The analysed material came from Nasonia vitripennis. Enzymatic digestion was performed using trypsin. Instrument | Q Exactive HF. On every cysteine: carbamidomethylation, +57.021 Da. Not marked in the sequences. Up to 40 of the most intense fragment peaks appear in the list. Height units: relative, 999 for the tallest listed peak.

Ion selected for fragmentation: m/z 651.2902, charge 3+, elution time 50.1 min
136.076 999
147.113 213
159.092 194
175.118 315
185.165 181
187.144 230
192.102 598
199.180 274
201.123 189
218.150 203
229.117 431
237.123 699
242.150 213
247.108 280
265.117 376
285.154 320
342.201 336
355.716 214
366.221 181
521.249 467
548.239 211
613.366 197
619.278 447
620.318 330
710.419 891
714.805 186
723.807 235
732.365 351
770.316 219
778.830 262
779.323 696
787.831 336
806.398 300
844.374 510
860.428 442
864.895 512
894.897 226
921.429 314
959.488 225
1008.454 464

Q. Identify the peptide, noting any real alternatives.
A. YTIQEDGHSDWVSCVR
How sure: 99%
Could also be: none in contention

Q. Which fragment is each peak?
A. 175.118 [y1], 521.249 [y4], 620.318 [y5], 806.398 [y6], 921.429 [y7], 1008.454 [y8], 723.807 [y12 2+], 787.831 [y13 2+], 844.374 [y14 2+], 894.897 [y15 2+], 265.117 [b2], 714.805 [y12-H2O 2+], 778.830 [y13-H2O 2+], 779.323 [y13-NH3 2+], 247.108 [b2-H2O], 237.123 [a2], 242.150 [internal IQ], 136.076 [immonium Y], 159.092 [immonium W]